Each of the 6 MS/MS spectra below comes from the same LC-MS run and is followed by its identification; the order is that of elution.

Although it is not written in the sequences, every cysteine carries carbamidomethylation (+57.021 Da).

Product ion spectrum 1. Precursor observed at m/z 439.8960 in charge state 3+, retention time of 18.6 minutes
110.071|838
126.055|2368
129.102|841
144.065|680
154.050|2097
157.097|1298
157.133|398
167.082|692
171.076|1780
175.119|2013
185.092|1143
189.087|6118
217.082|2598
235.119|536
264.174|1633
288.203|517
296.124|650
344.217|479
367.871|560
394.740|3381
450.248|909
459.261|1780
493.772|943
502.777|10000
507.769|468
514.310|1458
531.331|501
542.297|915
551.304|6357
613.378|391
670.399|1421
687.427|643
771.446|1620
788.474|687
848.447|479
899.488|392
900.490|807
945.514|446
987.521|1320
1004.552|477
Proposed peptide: SEPSETGVSRLR (0.99)
Modified residues: none | Precursor mass error: -1.7 ppm | Explained intensity: 79%
Peak annotations: 129.10 internal GV-CO, 157.10 internal GV, 167.08 internal PS-H2O, 175.12 y1+, 185.09 internal PS, 189.09 a2+, 217.08 b2+, 288.20 y2+, 296.12 b3-H2O+, 344.22 y6++, 367.87 y10+++, 394.74 y7++, 459.26 y8++, 493.77 y9-H2O++, 502.78 y9++, 514.31 y4-NH3+, 531.33 y4+, 542.30 y10-H2O++, 551.30 y10++, 613.38 y5-NH3+, 670.40 y6-NH3+, 687.43 y6+, 771.45 y7-NH3+, 788.47 y7+, 900.49 y8-NH3+, 987.52 y9-NH3+, 1004.55 y9+

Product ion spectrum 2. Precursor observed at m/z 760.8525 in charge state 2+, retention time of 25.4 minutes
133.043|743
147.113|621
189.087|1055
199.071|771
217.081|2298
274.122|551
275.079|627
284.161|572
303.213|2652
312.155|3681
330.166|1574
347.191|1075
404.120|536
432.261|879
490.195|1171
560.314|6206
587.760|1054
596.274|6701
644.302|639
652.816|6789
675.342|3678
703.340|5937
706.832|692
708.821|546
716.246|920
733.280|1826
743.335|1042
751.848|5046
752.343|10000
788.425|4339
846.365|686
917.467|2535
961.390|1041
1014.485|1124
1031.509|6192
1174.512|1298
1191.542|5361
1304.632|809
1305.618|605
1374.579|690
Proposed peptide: DTLCNELDQERK (0.99)
Modified residues: only the fixed ones | Precursor mass error: -2.1 ppm | Explained intensity: 93%
Peak annotations: 133.04 Imm-C(cam), 147.11 y1+, 189.09 a2+, 199.07 b2-H2O+, 217.08 b2+, 274.12 internal LC, 275.08 internal CN, 303.21 y2+, 312.16 b3-H2O+, 330.17 b3+, 404.12 internal CNE, 490.20 b4+, 560.31 y4+, 587.76 y9-NH3++, 596.27 y9++, 644.30 y10-NH3++, 652.82 y10++, 675.34 y5+, 703.34 y11++, 733.28 b6+, 751.85 precursor-H2O++, 752.34 precursor-NH3++, 788.43 y6+, 846.37 b7+, 917.47 y7+, 961.39 b8+, 1014.49 y8-NH3+, 1031.51 y8+, 1174.51 y9-NH3+, 1191.54 y9+, 1304.63 y10+

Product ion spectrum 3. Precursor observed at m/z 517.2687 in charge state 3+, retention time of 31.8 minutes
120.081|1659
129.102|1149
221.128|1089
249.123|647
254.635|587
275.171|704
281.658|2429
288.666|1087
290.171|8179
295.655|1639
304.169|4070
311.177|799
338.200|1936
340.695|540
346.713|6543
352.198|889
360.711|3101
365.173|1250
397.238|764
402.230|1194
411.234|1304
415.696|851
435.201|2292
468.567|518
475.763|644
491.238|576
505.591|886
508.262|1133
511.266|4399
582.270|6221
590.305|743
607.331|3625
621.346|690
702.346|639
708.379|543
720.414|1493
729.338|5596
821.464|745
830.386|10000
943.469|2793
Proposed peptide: KHNQVLTFFCQK (0.99)
Modified residues: only the fixed ones | Precursor mass error: -1.8 ppm | Explained intensity: 71%
Peak annotations: 120.08 Imm-F, 129.10 y1-H2O+, 221.13 internal TF-CO, 249.12 internal TF, 254.64 b4++, 275.17 y2+, 295.66 b5-NH3++, 304.17 b5++, 352.20 b6-NH3++, 360.71 b6++, 365.17 y5++, 402.23 b7-H2O++, 411.23 b7++, 415.70 y6++, 435.20 y3+, 475.76 b8-H2O++, 491.24 b4-NH3+, 508.26 b4+, 511.27 precursor-H2O+++, 582.27 y4+, 590.31 b5-NH3+, 607.33 b5+, 702.35 b11++, 720.41 b6+, 729.34 y5+, 821.46 b7+, 830.39 y6+, 943.47 y7+

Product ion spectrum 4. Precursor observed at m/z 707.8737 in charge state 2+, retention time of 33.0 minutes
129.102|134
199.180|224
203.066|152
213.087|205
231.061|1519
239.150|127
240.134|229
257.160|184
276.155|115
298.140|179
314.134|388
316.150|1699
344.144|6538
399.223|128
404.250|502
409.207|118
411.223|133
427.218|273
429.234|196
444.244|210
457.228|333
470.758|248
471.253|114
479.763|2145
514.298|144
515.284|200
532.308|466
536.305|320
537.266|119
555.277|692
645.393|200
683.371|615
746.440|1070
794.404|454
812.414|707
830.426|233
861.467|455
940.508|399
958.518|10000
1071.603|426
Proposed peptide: DDLIPDTLQKEK (0.99)
Modified residues: none | Precursor mass error: -1.6 ppm | Explained intensity: 91%
Peak annotations: 129.10 y1-H2O+, 203.07 a2+, 213.09 internal PD, 231.06 b2+, 257.16 internal QK, 276.16 y2+, 314.13 internal PDT, 316.15 a3+, 344.14 b3+, 404.25 y3+, 427.22 internal IPDT, 429.23 a4+, 457.23 b4+, 470.76 y8-H2O++, 471.25 y8-NH3++, 479.76 y8++, 514.30 y4-H2O+, 515.28 y4-NH3+, 532.31 y4+, 536.31 y9++, 555.28 internal PDTLQ, 645.39 y5+, 683.37 internal PDTLQK, 746.44 y6+, 861.47 y7+, 940.51 y8-H2O+, 958.52 y8+, 1071.60 y9+

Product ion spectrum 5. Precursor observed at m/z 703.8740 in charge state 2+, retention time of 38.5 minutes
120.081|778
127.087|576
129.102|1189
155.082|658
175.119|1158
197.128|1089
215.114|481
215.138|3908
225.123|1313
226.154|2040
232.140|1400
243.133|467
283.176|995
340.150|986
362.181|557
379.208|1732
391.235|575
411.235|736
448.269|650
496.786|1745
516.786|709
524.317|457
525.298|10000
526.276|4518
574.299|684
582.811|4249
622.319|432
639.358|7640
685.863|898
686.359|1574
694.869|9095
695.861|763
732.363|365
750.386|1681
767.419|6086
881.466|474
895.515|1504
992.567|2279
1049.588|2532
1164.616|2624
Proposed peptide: ELDGPKQIFFGR (0.99)
Modified residues: none | Precursor mass error: -1.4 ppm | Explained intensity: 89%
Peak annotations: 120.08 Imm-F, 127.09 internal GP-CO, 155.08 internal GP, 175.12 y1+, 215.11 y2-NH3+, 215.14 a2+, 225.12 b2-H2O+, 226.15 internal PK, 232.14 y2+, 243.13 b2+, 283.18 internal GPK, 340.15 b3-H2O+, 362.18 y3-NH3+, 379.21 y3+, 411.24 internal GPKQ, 496.79 y8++, 516.79 y9-NH3++, 525.30 y9++, 526.28 y4+, 574.30 y10-NH3++, 582.81 y10++, 622.32 b6-H2O+, 639.36 y5+, 694.87 precursor-H2O++, 767.42 y6+, 881.47 b8+, 895.52 y7+, 992.57 y8+, 1049.59 y9+, 1164.62 y10+

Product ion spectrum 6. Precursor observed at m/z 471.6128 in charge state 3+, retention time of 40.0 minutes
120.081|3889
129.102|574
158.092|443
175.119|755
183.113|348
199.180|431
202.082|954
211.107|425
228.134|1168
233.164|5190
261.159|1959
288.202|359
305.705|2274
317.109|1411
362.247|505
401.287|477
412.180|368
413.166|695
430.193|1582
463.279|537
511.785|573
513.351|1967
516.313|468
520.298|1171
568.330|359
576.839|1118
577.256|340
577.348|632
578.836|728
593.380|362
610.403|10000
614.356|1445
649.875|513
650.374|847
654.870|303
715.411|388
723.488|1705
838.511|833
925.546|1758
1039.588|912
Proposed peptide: LFLNSDIPPKLR (0.99)
Modified residues: none | Precursor mass error: -1.5 ppm | Explained intensity: 84%
Peak annotations: 120.08 Imm-F, 158.09 y1-NH3+, 175.12 y1+, 202.08 internal NS, 228.13 internal LN, 233.16 a2+, 261.16 b2+, 288.20 y2+, 305.71 y5++, 317.11 internal NSD, 362.25 y6++, 430.19 internal LNSD, 463.28 y8++, 511.79 y9-NH3++, 513.35 y4+, 520.30 y9++, 568.33 y10-NH3++, 576.84 y10++, 593.38 y5-NH3+, 610.40 y5+, 650.37 y11++, 723.49 y6+, 838.51 y7+, 925.55 y8+, 1039.59 y9+

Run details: Sample details: run type: standard. Fragment ions were generated by HCD. The sample consists of synthetic peptides.